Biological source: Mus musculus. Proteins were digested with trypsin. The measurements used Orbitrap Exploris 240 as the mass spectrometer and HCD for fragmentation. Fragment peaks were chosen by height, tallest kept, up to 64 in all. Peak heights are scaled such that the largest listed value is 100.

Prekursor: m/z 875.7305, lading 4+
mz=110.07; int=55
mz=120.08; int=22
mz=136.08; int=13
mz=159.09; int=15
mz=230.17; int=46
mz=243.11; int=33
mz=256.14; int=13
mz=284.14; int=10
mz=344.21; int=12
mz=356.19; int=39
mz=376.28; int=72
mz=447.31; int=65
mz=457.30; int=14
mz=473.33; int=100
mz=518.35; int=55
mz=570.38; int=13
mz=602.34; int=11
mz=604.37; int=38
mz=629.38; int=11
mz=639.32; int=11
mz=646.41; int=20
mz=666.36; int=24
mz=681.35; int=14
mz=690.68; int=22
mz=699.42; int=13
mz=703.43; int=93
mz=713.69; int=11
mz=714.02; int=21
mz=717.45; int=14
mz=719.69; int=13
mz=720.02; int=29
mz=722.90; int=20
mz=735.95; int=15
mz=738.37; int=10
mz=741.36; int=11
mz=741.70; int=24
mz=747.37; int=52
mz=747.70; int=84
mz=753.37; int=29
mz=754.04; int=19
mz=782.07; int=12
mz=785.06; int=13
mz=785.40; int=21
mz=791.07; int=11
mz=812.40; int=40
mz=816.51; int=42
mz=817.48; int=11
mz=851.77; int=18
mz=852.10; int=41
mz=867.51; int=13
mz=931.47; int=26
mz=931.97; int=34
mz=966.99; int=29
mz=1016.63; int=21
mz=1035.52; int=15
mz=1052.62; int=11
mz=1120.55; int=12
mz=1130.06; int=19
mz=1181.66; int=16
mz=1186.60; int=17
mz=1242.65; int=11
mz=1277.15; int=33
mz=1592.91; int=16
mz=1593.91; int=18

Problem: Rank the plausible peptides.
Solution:
#1 (+229.16)-ERVEAFLGAELC(+57.02)QEAHSTILSILGQAAK(+229.16): very high, 99%

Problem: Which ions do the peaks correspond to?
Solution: y1 376.28, y2 447.31, y3 518.35, y4 646.41, y5 703.43, y6 816.51, y8 1016.63, b10(2+) 666.36, b11(2+) 722.90, b14(2+) 931.47, b15(2+) 966.99, b16(2+) 1035.52, b16(3+) 690.68, b17(3+) 719.69, b18(3+) 753.37, b19(3+) 791.07, b20(2+) 1242.65, y4-17 629.38, b18-18(2+) 1120.55, b21-18(2+) 1277.15, imm(H) 110.07, imm(F) 120.08, cleaved tag 230.17, b17(3+) isotope 720.02, b14(2+) isotope 931.97